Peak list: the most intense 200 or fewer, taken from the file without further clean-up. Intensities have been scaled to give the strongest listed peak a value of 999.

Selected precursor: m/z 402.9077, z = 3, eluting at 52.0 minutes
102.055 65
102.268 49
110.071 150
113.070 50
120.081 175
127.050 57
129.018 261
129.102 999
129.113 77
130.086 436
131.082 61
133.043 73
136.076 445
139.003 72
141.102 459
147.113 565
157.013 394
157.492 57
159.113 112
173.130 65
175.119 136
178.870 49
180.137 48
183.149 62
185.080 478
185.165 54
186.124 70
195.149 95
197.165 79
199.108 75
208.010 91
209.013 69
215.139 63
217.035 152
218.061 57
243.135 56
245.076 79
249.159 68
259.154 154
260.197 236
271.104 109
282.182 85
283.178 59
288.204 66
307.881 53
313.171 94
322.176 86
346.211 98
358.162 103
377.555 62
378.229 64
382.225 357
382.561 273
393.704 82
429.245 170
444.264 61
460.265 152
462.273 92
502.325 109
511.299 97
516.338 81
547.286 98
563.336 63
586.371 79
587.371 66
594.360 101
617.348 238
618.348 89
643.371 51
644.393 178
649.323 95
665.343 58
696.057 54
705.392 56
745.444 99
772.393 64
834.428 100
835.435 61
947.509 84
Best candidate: K[Carbamidomethyl]LYKDEIIK [80%]; else [Carbamidomethyl]-KLYKDEIIK [10%]
Same sequence; the site is what is uncertain.
Protein match: Dihydrolipoyllysine-residue succinyltransferase component of 2-oxoglutarate dehydrogenase complex, mitochondrial (KGD2, P19262)
Species: Saccharomyces cerevisiae
Measured neutral mass: 1205.701 Da
Annotation (best match):
102.055: immonium E
129.102: y1-H2O
130.086: y1-NH3
136.076: immonium Y
141.102: b2-H2O^2+
147.113: y1
260.197: y2
282.182: b2-NH3
358.162: internal-DEI
444.264: b3-H2O
462.273: b3
502.325: y4
511.299: y8^2+
617.348: y5
618.348: y5 iso1
705.392: b5
745.444: y6
834.428: b6
835.435: b6 iso1
947.509: b7

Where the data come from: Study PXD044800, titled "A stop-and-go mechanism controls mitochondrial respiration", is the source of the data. The sample under study is from Saccharomyces cerevisiae. Mitochondria solubilised in digitonin for blue-native PAGE slices, or in Laemmli buffer for SDS-PAGE sections; in-gel tryptic digestion; nano-LC C18 reversed phase; Orbitrap Exploris 480, positive mode, data-dependent HCD MS/MS, label-free. Sample conditions: material: mitochondria. Proteolysis: trypsin. These spectra were measured on Orbitrap Exploris 480.